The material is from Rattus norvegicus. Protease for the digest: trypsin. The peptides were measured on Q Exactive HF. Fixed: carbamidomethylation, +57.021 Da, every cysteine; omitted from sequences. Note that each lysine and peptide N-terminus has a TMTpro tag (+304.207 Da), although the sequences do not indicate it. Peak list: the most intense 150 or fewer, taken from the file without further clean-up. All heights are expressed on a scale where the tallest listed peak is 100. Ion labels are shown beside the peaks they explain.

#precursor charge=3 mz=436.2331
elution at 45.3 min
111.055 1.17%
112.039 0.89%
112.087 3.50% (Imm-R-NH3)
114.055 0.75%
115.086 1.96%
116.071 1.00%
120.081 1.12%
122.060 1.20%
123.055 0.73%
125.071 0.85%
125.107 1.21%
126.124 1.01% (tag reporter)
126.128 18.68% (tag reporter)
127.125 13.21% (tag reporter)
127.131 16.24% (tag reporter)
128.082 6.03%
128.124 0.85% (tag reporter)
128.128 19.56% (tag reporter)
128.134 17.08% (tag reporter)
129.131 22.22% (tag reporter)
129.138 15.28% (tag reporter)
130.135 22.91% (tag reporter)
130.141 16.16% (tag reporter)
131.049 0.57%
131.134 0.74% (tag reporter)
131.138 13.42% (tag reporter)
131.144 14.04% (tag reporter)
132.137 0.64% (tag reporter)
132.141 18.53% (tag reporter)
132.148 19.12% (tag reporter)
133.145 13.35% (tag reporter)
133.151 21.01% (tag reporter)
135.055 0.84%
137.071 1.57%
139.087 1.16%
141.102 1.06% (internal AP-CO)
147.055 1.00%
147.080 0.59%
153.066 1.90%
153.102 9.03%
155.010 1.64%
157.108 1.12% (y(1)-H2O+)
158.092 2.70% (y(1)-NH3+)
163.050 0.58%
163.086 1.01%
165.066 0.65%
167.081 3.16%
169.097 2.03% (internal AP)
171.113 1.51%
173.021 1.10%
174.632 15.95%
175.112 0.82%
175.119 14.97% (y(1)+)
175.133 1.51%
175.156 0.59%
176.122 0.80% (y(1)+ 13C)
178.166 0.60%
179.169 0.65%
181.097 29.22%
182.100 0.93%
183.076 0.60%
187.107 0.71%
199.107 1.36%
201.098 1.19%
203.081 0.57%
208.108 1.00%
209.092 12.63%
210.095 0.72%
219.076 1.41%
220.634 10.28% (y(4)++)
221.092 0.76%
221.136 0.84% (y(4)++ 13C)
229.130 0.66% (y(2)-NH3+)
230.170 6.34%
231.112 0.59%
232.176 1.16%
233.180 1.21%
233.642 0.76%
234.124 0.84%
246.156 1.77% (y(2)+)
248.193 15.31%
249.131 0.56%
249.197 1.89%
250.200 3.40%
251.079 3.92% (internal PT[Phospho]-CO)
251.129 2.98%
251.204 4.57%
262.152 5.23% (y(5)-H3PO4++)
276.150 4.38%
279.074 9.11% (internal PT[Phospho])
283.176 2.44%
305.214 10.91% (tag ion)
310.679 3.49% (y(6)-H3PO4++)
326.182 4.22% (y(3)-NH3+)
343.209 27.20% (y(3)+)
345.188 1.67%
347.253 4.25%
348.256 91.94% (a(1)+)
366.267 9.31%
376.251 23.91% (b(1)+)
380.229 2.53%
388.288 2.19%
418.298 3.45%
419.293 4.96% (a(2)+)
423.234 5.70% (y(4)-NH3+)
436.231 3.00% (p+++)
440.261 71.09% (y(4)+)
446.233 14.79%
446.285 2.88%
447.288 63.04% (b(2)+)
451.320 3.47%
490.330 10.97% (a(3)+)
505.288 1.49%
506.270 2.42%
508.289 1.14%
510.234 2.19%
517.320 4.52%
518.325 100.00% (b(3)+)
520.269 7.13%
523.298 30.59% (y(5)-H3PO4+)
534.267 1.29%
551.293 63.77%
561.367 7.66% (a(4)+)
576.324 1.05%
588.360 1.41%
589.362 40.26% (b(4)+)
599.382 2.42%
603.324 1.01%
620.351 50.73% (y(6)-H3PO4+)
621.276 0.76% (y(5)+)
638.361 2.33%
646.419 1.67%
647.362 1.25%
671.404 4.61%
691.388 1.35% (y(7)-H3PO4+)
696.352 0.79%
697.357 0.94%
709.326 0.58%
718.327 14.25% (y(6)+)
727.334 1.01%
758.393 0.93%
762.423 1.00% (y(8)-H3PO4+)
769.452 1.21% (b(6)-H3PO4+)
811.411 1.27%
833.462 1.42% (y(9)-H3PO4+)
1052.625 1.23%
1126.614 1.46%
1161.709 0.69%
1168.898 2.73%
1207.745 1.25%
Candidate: AAAAPT[Phospho]PPAR
How sure: almost certain
Chemical formula: C48[13C]7H93N14[15N]2O18P; Calculated monoisotopic mass: 1305.6767 Da; Share of listed intensity explained: 74%; Backbone bonds with an ion: 9 of 9; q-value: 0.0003; Source protein: Serine/arginine repetitive matrix 3 (Srrm3, D3ZQH1); Protein positions: 347-356; Organism: Rattus norvegicus; Order not shown by the fragments: none